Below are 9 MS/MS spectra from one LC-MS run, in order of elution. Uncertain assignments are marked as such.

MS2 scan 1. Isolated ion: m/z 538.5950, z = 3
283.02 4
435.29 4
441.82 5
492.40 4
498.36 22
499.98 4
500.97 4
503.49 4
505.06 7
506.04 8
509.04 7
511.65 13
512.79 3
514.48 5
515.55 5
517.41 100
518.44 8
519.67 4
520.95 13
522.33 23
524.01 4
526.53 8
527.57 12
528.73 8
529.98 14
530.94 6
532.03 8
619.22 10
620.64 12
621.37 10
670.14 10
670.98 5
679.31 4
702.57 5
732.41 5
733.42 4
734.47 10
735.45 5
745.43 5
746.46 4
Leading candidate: [+57.0215]-RM[+15.9949]EELHNQEVQK, probability 0.60; RM[+15.9949]E[+57.0215]ELHNQEVQK, probability 0.05; RM[+15.9949]EE[+57.0215]LHNQEVQK, probability 0.05
The peaks do not settle the modification site.
Identified fragments (top candidate):
* 498.36 = y8++
* 620.64 = b9++
* 670.14 = b10++
* 734.47 = b11++
* 619.22 = b4
* 745.43 = y6
* 732.41 = b5
* 435.29 = b6++
* 492.40 = b7++

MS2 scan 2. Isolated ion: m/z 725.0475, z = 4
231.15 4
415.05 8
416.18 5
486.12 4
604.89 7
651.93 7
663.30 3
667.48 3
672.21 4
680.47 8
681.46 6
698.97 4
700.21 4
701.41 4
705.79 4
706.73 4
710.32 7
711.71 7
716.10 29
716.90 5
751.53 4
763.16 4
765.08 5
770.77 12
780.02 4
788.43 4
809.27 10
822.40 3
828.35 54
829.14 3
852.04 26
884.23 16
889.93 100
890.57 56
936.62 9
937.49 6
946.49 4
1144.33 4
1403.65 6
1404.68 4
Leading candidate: TENAGDQHGGGGGGGSGAAGGGGGENYDDPH[+57.0215]K, probability 0.15; TENAGDQH[+57.0215]GGGGGGGSGAAGGGGGENYDDPHK, probability 0.10; TENAGDQHGGGGGGGSGAAGGGGGE[+57.0215]NYDDPHK, probability 0.05
The peaks do not settle the modification site.
Identified fragments (top candidate):
* 889.93 = y30+++
* 828.35 = y28+++
* 716.10 = b7 or y14++
* 852.04 = y18++
* 884.23 = b23++
* 770.77 = y26+++ or y16-H2O++
* 809.27 = y27+++
* 680.47 = y13++
* 651.93 = y12++
* 780.02 = y16++
* 751.53 = y15++
* 231.15 = b2
* 698.97 = b17++

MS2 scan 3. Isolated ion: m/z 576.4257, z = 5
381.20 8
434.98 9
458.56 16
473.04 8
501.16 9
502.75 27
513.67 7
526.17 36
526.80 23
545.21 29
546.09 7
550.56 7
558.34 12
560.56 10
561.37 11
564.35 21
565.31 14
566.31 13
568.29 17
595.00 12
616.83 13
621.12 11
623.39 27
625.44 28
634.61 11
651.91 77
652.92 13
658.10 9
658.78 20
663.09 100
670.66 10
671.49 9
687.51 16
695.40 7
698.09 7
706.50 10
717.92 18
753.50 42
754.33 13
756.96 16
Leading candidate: TENAGDQHGGGGGGGSGAAGGGGGENYDDPHK with a calcium ion in place of two protons (+37.947 Da); the site is not settled, probability 0.40
Identified fragments:
* 651.91 = y13++
* 753.50 = b18++
* 717.92 = b17++
* 381.20 = y3

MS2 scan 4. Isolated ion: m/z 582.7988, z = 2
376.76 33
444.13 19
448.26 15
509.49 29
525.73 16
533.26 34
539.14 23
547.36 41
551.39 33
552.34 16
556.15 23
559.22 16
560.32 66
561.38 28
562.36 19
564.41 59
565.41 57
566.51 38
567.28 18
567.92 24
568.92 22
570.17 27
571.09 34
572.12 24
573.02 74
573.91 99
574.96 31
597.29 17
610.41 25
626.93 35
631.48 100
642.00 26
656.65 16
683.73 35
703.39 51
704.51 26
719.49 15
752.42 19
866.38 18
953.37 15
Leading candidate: [+57.0215]-GPSYGLSAEVK, probability 0.70
Identified fragments:
* 573.91 = prec-H2O++
* 703.39 = y7
* 533.26 = y5
* 704.51 = y7 iso1
* 444.13 = b4-H2O
* 866.38 = y8
* 525.73 = y10++
* 953.37 = y9
* 719.49 = b7

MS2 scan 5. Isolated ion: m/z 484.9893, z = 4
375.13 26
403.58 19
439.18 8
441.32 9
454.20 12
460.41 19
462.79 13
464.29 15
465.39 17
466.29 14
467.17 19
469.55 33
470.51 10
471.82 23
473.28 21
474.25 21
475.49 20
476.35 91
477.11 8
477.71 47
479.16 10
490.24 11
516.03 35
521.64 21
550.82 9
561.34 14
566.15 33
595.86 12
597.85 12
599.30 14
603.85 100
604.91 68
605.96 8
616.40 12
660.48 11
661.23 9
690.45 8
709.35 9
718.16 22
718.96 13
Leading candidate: KLFIGGLSFETTDDSLR + a calcium ion in place of two protons (+37.947 Da) (site open), probability 0.40
Identified fragments:
* 566.15 = b10++
* 375.13 = y3
* 718.16 = y13++
* 561.34 = y9++
* 616.40 = b11++ or b6
* 490.24 = y4
* 661.23 = y11++

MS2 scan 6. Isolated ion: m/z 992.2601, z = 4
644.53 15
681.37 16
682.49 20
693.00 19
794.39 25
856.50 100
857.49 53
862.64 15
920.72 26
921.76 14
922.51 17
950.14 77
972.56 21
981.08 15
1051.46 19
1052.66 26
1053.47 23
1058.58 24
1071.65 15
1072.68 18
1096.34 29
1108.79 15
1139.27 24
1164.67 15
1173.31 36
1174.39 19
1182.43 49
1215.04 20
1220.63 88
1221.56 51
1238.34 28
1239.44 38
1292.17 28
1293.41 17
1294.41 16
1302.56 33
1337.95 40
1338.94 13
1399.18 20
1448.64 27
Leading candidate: [+57.0215]-LHDEEIQELQAQIQEQHVQIDVDVSKPDLTAALR, probability 0.40; LH[+57.0215]DEEIQELQAQIQEQHVQIDVDVSKPDLTAALR, probability 0.15
The peaks do not settle the modification site.
Identified fragments (top candidate):
* 856.50 = y8
* 1220.63 = y32+++
* 857.49 = y8 iso1
* 1337.95 = y24++
* 1302.56 = y23++
* 1238.34 = y22++
* 1448.64 = b24++
* 920.72 = y17++
* 794.39 = b6
* 1058.58 = y28+++
* 1139.27 = y30+++
* 682.49 = b11++
* 693.00 = y13++
* 1051.46 = b8
* 922.51 = b7
* 681.37 = b5
* 644.53 = y6
* 1164.67 = b9
* 1071.65 = y10

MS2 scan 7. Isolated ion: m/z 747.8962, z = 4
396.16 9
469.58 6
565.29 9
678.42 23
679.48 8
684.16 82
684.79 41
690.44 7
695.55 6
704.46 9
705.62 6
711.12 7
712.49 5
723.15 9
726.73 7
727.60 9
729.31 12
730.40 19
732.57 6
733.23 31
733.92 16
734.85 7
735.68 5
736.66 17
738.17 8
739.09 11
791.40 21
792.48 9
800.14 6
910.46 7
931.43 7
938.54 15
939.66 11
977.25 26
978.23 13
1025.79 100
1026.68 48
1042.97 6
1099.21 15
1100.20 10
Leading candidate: not identified

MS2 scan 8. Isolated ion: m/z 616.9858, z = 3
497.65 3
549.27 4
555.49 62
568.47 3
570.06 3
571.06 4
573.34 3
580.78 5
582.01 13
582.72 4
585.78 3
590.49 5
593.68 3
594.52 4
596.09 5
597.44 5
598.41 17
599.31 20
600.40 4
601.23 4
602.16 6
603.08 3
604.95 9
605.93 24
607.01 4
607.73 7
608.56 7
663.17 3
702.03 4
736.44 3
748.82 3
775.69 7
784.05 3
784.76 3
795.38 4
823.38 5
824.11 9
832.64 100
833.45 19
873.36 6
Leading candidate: no confident match

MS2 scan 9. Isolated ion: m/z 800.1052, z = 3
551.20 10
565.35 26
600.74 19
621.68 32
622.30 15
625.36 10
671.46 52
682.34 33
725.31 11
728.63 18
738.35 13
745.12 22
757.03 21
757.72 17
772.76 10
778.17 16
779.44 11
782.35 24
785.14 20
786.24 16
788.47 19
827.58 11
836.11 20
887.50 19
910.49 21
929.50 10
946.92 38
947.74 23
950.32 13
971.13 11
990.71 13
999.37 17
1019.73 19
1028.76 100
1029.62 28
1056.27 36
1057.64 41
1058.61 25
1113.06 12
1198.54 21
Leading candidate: [+57.0215]-SNVKPNSGELDPLYVVEVLLR, probability 0.35
Identified fragments:
* 1056.27 = b19++
* 565.35 = b5-H2O
* 1198.54 = b11
* 836.11 = b15++
* 600.74 = y10++
* 728.63 = y6
* 999.37 = b18++
* 950.32 = b17++
* 990.71 = y8 or b18-H2O++
* 1113.06 = b20++
* 827.58 = y7
* 779.44 = y13++

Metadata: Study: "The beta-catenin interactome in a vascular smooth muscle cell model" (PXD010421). The sample was prepared from Rattus norvegicus. Affinity purification of beta-catenin from rat aortic vascular smooth muscle cells (A10) followed by LC-MS/MS to identify novel beta-catenin interacting proteins. Anti-beta-catenin immunoprecipitates were compared with pre-immune rabbit serum negative control pull-downs from separate biological replicates. Sample conditions: strain: A10 (ATCC CRL-1476); material: aortic vascular smooth muscle cells; medium: high glucose DMEM with 10% fetal bovine serum; treatment: rabbit serum control pull-down; extract: immunoprecipitate eluate. Enzyme: trypsin. MS instrument: LTQ Orbitrap Elite | fragmentation: CID. Fragment m/z values are accurate only to about 0.5.